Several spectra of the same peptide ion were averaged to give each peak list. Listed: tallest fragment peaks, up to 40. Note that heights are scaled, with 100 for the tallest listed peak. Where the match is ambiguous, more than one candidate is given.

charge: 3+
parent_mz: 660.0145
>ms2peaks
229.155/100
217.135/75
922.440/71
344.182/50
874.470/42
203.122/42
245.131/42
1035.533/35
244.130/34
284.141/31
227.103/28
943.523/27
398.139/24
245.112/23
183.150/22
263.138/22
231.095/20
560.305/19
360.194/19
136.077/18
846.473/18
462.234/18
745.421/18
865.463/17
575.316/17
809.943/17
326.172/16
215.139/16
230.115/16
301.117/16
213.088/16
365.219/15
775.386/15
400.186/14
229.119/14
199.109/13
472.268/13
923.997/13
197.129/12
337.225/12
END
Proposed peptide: MVENALLEIPTGLIEASR + a sodium ion in place of a proton (+21.982 Da) (site open) [secure, 99%]
Organism: Escherichia coli
Annotation: 203.122 (a2), 245.131 (y2-NH3), 462.234 (y4), 472.268 (y9^2), 575.316 (y5), 745.421 (y7), 809.943 (y15^2), 846.473 (y8), 865.463 (y16-H2O^2), 874.470 (y16^2), 922.440 (b8), 923.997 (y17^2), 943.523 (y9), 1035.533 (b9)

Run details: The specimen is from Escherichia coli. Frag. method: HCD.